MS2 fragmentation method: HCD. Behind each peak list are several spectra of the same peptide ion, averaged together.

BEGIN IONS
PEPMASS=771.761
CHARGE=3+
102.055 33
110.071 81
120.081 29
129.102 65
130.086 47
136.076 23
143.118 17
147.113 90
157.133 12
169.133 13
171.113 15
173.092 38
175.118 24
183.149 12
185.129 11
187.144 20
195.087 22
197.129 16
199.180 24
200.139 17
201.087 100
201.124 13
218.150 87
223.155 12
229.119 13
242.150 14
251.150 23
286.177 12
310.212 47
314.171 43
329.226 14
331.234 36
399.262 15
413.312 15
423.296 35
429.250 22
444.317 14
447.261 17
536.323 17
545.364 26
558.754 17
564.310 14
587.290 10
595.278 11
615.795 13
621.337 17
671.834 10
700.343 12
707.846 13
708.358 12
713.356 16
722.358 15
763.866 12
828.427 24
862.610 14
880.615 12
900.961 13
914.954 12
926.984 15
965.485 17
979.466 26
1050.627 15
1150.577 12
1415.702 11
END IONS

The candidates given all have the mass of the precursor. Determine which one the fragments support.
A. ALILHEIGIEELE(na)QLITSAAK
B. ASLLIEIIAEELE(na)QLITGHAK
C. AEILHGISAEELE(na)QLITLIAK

AEILHGISAEELE(na)QLITLIAK, choice C.

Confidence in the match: confident
Annotation: 102.055 (E immonium) | 110.071 (H immonium) | 129.102 (y1-H2O+) | 130.086 (y1-NH3+) | 143.118 (int. GI-CO) | 147.113 (y1+) | 157.133 (int. IA-CO) | 171.113 (int. GI) | 173.092 (a2+) | 185.129 (int. IA) | 195.087 (int. HG) | 200.139 (y2-H2O+) | 201.087 (b2+) | 201.124 (y2-NH3+) | 218.150 (y2+) | 223.155 (int. LH-CO) | 242.150 (int. QL) | 251.150 (int. LH) | 286.177 (a3+) | 314.171 (b3+) | 331.234 (y3+) | 399.262 (int. TLIA) | 444.317 (y4+) | 536.323 (a5+) | 545.364 (y5+) | 564.310 (b5+) | 621.337 (b6+) | 707.846 (b13++) | 708.358 (b13++ M+1) | 828.427 (b15++) | 1050.627 (y9+) | 1150.577 (b11+)